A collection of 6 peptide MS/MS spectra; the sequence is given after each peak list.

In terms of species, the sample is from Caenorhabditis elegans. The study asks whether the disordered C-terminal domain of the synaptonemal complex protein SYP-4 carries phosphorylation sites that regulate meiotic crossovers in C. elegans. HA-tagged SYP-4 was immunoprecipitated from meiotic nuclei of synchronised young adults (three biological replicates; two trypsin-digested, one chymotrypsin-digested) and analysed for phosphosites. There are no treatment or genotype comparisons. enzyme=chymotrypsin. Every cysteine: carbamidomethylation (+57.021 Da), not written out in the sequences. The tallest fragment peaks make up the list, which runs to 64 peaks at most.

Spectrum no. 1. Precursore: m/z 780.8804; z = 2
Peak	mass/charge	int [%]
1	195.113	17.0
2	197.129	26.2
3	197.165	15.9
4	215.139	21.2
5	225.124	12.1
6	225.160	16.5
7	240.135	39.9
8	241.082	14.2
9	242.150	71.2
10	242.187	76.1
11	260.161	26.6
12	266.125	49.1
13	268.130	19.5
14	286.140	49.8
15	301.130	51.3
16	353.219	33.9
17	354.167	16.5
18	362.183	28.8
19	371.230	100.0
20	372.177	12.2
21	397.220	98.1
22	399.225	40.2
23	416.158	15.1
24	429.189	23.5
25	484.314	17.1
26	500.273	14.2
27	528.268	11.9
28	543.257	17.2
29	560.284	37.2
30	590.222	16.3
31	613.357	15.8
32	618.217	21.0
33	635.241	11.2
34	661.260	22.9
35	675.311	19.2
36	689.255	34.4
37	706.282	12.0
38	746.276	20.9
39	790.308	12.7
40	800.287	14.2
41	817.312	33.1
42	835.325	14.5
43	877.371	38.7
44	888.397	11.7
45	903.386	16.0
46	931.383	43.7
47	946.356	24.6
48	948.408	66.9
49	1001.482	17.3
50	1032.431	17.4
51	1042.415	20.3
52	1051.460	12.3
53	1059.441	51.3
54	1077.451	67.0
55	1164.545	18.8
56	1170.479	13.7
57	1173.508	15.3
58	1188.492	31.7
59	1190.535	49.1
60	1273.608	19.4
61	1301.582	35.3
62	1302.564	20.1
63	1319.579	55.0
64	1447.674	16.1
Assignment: LKELEASDDYHQL
How sure: 0.99
Backbone bonds with an ion: 10 of 12
Order taken from the database: S7-D8, Q12-L13
Interpreted peaks: 225.160 is b2-NH3, 242.150 is y2-H2O, 242.187 is b2, 260.161 is y2, 266.125 is internal HQ, 301.130 is internal YH, 353.219 is b3-H2O, 354.167 is internal ELE-H2O, 371.230 is b3, 372.177 is internal ELE, 397.220 is y3, 416.158 is internal DYH, 429.189 is internal YHQ, 484.314 is b4, 500.273 is internal KELE, 543.257 is y4-NH3, 560.284 is y4, 613.357 is b5, 675.311 is y5, 877.371 is y7, 931.383 is y8-NH3, 948.408 is y8, 1001.482 is b9, 1059.441 is y9-H2O, 1077.451 is y9, 1164.545 is b10, 1173.508 is y10-NH3, 1190.535 is y10, 1319.579 is y11, 1447.674 is y12

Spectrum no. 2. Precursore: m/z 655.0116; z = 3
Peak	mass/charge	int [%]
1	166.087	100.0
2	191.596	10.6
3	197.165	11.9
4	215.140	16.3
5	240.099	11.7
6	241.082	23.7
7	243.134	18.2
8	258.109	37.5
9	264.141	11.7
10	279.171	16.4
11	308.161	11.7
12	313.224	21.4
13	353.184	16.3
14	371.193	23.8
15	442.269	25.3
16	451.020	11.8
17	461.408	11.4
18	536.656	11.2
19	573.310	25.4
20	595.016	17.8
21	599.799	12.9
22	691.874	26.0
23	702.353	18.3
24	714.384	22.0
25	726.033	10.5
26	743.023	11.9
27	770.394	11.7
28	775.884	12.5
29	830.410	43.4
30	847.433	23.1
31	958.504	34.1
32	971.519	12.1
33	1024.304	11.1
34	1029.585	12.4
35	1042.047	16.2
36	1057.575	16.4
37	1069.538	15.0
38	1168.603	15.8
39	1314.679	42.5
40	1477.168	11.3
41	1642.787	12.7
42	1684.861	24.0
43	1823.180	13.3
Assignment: KAIEMEQKVEQLQEIF
How sure: 0.99
Backbone bonds with an ion: 11 of 15
Order taken from the database: K1-I3, E10-Q11, Q13-E14
Interpreted peaks: 166.087 is y1, 215.140 is internal IE-CO, 240.099 is internal EQ-H2O, 243.134 is internal IE, 258.109 is internal EQ, 279.171 is y2, 313.224 is b3, 353.184 is internal EQL-H2O, 371.193 is internal EQL, 442.269 is b4, 573.310 is b5, 702.353 is b6, 714.384 is b12^2, 830.410 is b7, 958.504 is b8, 1029.585 is a9, 1057.575 is b9, 1168.603 is b10-H2O, 1314.679 is b11, 1684.861 is b14

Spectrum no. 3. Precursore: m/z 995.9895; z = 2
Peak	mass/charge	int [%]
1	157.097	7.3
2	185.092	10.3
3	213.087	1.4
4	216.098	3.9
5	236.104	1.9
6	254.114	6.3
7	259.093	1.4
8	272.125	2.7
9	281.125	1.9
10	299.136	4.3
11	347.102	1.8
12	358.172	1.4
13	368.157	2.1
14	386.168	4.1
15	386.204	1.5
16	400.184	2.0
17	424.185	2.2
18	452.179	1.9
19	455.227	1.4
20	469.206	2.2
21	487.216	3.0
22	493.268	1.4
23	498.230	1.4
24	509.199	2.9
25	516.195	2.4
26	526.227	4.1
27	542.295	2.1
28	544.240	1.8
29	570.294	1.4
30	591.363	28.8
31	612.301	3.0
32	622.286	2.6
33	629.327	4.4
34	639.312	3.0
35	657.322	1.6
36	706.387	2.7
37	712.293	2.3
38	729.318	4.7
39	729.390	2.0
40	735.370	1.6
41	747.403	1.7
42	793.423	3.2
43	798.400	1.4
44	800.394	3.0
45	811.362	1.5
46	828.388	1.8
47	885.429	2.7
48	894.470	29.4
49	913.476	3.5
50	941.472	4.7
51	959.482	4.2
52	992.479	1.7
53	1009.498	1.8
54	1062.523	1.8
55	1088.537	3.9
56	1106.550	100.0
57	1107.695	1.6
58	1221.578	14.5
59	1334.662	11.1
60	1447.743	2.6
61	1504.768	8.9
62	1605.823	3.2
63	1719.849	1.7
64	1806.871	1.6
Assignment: SPSNTGLLDPDTSDGRVIF
How sure: 0.99
Backbone bonds with an ion: 13 of 18
Order taken from the database: S1-P2, G15-F19
Interpreted peaks: 157.097 is a2, 185.092 is b2, 213.087 is internal DP, 216.098 is internal NT, 254.114 is b3-H2O, 272.125 is b3, 281.125 is internal PSN-H2O, 299.136 is internal PSN, 358.172 is a4, 368.157 is b4-H2O, 386.168 is b4, 386.204 is internal NTGL, 400.184 is internal PSNT, 469.206 is b5-H2O, 487.216 is b5, 516.195 is internal PDTSD, 526.227 is b6-H2O, 544.240 is b6, 570.294 is internal PSNTGL, 591.363 is y5, 629.327 is a7, 639.312 is b7-H2O, 657.322 is b7, 706.387 is y6, 793.423 is y7, 885.429 is b9, 894.470 is y8, 992.479 is y9-NH3, 1009.498 is y9, 1088.537 is y10-H2O, 1106.550 is y10, 1221.578 is y11, 1334.662 is y12, 1447.743 is y13, 1504.768 is y14, 1605.823 is y15, 1719.849 is y16

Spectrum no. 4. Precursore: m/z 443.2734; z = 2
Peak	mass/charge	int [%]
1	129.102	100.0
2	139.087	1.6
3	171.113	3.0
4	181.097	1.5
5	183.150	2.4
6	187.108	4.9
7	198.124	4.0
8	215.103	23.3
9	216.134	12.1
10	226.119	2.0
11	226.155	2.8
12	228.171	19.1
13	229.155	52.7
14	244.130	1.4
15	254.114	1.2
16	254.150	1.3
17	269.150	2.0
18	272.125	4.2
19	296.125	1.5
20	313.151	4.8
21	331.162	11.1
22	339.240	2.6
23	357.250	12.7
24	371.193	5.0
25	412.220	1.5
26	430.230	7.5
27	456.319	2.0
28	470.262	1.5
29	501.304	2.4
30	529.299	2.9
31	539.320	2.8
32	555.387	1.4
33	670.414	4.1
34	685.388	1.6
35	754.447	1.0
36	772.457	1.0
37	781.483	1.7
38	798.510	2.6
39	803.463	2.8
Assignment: SKDVVKPL
How sure: 0.99
Backbone bonds with an ion: 7 of 7
Order taken from the database: none
Interpreted peaks: 198.124 is b2-H2O, 216.134 is b2, 229.155 is y2, 313.151 is b3-H2O, 331.162 is b3, 339.240 is y3-H2O, 357.250 is y3, 412.220 is b4-H2O, 430.230 is b4, 456.319 is y4, 501.304 is a5, 529.299 is b5, 555.387 is y5, 670.414 is y6, 754.447 is b7, 781.483 is y7-NH3, 798.510 is y7

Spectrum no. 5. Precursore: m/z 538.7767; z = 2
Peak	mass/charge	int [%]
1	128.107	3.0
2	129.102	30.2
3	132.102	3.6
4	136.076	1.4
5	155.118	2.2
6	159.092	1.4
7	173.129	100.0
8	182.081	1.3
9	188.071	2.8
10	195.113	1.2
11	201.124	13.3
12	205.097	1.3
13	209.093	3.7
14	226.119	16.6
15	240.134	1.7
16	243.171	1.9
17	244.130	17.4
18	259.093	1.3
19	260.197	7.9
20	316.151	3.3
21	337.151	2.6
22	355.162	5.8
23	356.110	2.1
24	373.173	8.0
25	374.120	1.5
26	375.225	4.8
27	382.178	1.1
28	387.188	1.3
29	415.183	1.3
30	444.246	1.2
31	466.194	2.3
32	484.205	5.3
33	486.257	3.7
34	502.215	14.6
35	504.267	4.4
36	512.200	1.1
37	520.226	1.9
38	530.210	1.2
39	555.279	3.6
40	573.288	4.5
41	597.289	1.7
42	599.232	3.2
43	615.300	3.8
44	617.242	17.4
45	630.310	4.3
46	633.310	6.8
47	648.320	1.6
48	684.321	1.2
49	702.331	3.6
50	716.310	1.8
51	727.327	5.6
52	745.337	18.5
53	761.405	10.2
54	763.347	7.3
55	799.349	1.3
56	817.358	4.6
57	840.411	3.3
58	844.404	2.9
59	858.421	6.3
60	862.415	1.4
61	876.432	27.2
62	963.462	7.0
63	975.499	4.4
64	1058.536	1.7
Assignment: TVDKEEDKL
How sure: 0.99
Backbone bonds with an ion: 8 of 8
Order taken from the database: none
Interpreted peaks: 132.102 is y1, 173.129 is a2, 201.124 is b2, 243.171 is y2-NH3, 244.130 is internal DK, 259.093 is internal EE, 260.197 is y2, 316.151 is b3, 355.162 is internal DKE-H2O, 356.110 is internal EED-H2O, 373.173 is internal DKE, 374.120 is internal EED, 375.225 is y3, 387.188 is internal KEE, 444.246 is b4, 486.257 is y4-H2O, 502.215 is internal DKEE, 504.267 is y4, 555.279 is b5-H2O, 573.288 is b5, 615.300 is y5-H2O, 633.310 is y5, 684.321 is b6-H2O, 702.331 is b6, 761.405 is y6, 799.349 is b7-H2O, 817.358 is b7, 858.421 is y7-H2O, 876.432 is y7, 975.499 is y8

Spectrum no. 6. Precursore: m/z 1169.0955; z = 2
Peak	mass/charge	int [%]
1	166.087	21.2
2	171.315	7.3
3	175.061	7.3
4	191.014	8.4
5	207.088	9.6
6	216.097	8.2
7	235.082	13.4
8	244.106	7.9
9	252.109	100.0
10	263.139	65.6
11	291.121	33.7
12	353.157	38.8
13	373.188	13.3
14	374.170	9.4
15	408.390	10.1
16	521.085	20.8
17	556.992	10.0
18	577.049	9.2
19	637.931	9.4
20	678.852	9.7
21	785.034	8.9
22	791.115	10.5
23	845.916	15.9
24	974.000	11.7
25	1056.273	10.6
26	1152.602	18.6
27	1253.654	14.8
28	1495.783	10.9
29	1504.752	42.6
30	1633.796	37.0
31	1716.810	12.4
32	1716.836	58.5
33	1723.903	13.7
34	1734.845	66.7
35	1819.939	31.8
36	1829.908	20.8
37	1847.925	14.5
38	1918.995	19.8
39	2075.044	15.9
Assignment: HNTPAQEIRGATIDETIVQPF
How sure: 0.90
Backbone bonds with an ion: 9 of 20
Order taken from the database: H1-N2, P4-D14
Interpreted peaks: 166.087 is y1, 216.097 is internal NT, 235.082 is b2-NH3, 252.109 is b2, 263.139 is y2, 353.157 is b3, 373.188 is y3-H2O, 374.170 is y3-NH3, 974.000 is b18^2, 1504.752 is b14, 1633.796 is b15, 1716.836 is b16-H2O, 1734.845 is b16, 1819.939 is a17, 1829.908 is b17-H2O, 1847.925 is b17, 2075.044 is b19